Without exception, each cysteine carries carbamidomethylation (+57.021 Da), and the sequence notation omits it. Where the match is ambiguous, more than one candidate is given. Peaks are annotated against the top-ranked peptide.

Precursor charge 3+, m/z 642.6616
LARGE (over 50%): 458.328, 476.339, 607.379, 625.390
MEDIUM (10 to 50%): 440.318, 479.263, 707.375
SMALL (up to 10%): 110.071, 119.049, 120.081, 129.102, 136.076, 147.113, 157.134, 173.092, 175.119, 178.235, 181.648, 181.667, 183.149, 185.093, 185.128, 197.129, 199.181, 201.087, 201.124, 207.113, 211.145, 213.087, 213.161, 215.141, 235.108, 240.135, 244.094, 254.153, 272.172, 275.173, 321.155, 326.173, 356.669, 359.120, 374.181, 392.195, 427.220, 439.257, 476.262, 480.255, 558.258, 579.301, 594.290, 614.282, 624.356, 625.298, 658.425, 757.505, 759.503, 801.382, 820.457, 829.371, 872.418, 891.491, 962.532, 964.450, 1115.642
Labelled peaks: 147.113 (y1) | 275.173 (y3) | 479.263 (y5) | 240.135 (y5 2+) | 594.290 (y6) | 707.375 (y7) | 820.457 (y8) | 891.491 (y9) | 962.532 (y10) | 235.108 (b2) | 964.450 (b9) | 129.102 (y1-H2O) | 201.124 (y2-NH3) | 207.113 (a2) | 120.081 (F immonium) | 136.076 (Y immonium)
Suggested sequence: YAPISEMTAAAILDGFGAK - 99%
Modified residues: none; Calculated monoisotopic mass: 1924.9605 Da; Precursor error: +1.3 ppm; Matched intensity: 17%; Backbone bonds with an ion: 9 of 18; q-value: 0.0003; From protein: Uncharacterized protein Rv2658c (Rv2658c, P9WL47); Protein positions: 64-82

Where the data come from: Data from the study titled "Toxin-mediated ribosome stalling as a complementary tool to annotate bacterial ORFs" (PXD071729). The sample was sourced from Mycobacterium tuberculosis H37Rv. The digestion used trypsin. The mass spectrometer used for acquisition was Orbitrap Eclipse.